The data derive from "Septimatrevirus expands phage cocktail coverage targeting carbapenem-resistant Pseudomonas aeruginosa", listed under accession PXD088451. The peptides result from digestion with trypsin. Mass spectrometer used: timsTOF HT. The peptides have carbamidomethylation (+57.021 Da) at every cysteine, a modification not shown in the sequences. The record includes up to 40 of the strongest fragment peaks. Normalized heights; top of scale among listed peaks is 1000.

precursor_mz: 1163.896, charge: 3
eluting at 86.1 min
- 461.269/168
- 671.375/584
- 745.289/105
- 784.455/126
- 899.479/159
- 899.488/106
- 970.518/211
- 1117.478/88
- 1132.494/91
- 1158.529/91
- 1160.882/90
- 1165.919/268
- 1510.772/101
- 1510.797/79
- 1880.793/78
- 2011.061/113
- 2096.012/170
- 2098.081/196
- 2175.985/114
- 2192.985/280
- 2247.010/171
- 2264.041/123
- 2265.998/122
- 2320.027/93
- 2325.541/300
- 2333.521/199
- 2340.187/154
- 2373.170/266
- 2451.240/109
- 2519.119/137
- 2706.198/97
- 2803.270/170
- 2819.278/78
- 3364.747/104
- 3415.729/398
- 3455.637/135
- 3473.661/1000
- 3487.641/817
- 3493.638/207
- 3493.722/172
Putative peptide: SADPQDMSTALGW(diox)STSNVVNVAGQAADLPDAAVAK
Reliability: 0.40
Alternative assignments: another sequence or form (0.60)
Measured neutral mass: 3488.666 Da
Fragment matches:
671.38,y7
745.29,b7
784.46,y8
899.48,y9
970.52,y10
1117.48,b11
1510.80,y16
1880.79,b18
2011.06,y21
2098.08,y22
2175.99,b21-NH3
2192.99,b21
2247.01,b22-NH3
2264.04,b22
2373.17,y24
2706.20,b27
2819.28,b28